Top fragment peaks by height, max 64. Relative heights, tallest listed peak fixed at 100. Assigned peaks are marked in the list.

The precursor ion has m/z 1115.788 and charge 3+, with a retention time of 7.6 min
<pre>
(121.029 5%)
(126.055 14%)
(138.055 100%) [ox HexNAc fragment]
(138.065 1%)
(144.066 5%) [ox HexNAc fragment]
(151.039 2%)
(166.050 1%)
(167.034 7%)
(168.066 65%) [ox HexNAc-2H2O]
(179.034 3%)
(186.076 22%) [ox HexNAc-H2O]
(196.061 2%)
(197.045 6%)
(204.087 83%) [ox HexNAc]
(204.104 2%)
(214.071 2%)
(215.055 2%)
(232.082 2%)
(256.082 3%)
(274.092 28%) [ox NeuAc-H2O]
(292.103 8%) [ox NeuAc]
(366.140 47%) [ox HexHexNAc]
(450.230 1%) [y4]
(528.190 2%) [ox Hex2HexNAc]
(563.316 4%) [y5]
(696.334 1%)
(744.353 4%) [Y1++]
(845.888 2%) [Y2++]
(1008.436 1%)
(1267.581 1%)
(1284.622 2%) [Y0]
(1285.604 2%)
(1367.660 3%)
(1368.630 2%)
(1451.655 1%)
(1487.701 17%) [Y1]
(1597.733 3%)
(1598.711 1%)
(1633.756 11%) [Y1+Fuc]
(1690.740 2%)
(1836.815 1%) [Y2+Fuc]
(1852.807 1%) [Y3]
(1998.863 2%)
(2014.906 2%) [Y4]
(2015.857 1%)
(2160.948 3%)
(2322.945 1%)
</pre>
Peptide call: YKN(HexNAc4Hex5Fuc1NeuAc1)NSDISSTR via the M+1 peak - 90%
Modifications: an N-glycan of composition HexNAc4Hex5Fuc1NeuAc1 on N3 | Elemental formula: C131H214N22O78 | Backbone bonds with an ion: 2 of 10 | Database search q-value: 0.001 | Protein's organism: Homo sapiens | Observed mass: 3344.342 Da (M+1 peak)

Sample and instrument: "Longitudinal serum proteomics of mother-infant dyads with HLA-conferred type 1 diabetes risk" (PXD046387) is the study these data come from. Species of origin: Homo sapiens. The sample: material: serum; clinical group: HLA-conferred type 1 diabetes risk. Peptides were generated by digestion with trypsin. Acquisition details: instrument Q Exactive HF, fragmentation HCD.